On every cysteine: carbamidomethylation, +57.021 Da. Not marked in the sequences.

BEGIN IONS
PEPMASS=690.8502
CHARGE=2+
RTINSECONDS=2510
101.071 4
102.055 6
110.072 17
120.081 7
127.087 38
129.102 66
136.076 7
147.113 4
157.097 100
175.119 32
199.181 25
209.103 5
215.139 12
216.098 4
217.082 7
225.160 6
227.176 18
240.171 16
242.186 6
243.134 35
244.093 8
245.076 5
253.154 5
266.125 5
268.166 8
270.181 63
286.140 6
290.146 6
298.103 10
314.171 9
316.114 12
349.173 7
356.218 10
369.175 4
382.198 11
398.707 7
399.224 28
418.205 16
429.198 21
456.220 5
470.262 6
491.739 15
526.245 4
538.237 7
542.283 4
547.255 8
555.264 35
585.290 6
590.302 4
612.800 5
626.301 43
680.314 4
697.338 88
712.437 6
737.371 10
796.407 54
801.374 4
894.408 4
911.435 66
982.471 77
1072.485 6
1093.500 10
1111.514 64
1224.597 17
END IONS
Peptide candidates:
1. [+43.0058]-LLEADVAAHQDR: 99%
Mods: carbamylation on the N-terminus | Theoretical neutral mass: 1379.6793 Da | Mass error: +4.7 ppm | Matched intensity: 83% | Cleavages seen: 11 of 11 | From protein: Spectrin alpha chain, non-erythrocytic 1 (SPTAN1, Q13813) | Residues: 722-733 | Residues whose order the peaks leave open: none
Annotation:
mz,ion
101.07,immonium Q
102.06,immonium E
110.07,immonium H
129.10,a1
157.10,b1
175.12,y1
209.10,int. AH
215.14,int. LE-CO
216.10,int. QD-CO
242.19,a2
243.13,int. LE
244.09,int. QD
266.13,int. HQ
270.18,b2
286.14,int. ADV
290.15,y2
298.10,int. EAD-H2O
314.17,int. LEA
316.11,int. EAD
349.17,y6 2+
398.71,y7 2+
399.22,b3
418.21,y3
429.20,int. LEAD
456.22,y8 2+
470.26,b4
491.74,y9 2+
538.24,y4-NH3
547.26,y10-H2O 2+
555.26,y4
585.29,b5
612.80,y11 2+
626.30,y5
680.31,y6-NH3
697.34,y6
796.41,y7
894.41,y8-NH3
911.44,y8
982.47,y9
1093.50,y10-H2O
1111.51,y10
1224.60,y11

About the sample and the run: Source species: Homo sapiens. Conditions of this sample: clinical group: histologically normal; time: adult; material: kidney; extract: basic reversed-phase peptide fractionation; method: basic reversed-phase fractionation, LTQ Orbitrap Velos; fraction: 16. Fragmentation type: HCD.